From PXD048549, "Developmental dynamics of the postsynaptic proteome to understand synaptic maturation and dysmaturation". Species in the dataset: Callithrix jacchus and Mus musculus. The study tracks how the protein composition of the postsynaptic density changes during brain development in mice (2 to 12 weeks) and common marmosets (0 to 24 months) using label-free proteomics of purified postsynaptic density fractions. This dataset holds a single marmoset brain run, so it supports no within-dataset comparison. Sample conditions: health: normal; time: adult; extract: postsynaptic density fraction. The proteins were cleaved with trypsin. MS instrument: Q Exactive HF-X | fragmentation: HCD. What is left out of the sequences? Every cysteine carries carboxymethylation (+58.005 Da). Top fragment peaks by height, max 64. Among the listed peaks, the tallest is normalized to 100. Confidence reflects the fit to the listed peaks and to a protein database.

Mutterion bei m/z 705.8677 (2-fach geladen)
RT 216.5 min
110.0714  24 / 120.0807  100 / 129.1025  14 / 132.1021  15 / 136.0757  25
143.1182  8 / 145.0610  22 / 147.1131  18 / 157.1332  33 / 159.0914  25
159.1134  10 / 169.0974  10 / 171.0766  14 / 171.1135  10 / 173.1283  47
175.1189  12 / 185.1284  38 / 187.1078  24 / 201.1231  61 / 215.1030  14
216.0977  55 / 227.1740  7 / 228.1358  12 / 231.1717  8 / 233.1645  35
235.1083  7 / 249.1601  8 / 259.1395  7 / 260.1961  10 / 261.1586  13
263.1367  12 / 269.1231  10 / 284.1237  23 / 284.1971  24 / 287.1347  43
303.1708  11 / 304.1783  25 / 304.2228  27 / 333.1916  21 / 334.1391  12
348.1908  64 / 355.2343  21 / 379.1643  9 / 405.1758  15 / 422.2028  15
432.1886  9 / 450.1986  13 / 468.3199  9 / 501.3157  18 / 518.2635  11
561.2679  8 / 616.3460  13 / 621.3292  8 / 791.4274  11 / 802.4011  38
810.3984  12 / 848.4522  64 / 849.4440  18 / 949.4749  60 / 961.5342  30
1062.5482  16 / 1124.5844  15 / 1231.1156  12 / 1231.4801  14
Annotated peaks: {"129.1025": "y1-H2O", "136.0757": "Imm-Y", "145.0610": "b2", "147.1131": "y1", "216.0977": "b3", "228.1358": "internal IGG", "259.1395": "a4", "260.1961": "y2", "269.1231": "b4-H2O", "287.1347": "b4", "348.1908": "internal AYI", "422.2028": "a5", "432.1886": "b5-H2O", "450.1986": "b5", "621.3292": "y5", "791.4274": "y7", "848.4522": "y8", "961.5342": "y9", "1124.5844": "y10"}
Top hit: SGAAYIGGICSLLK (very strong)
Modified residues: only the fixed ones
Theoretical neutral mass: 1409.7225 Da
Mass error: -1.1 ppm
Bond coverage: 9 of 13
From protein: ADAM metallopeptidase domain 22 (ADAM22, A0A8I4A427)
Protein's organism: Callithrix jacchus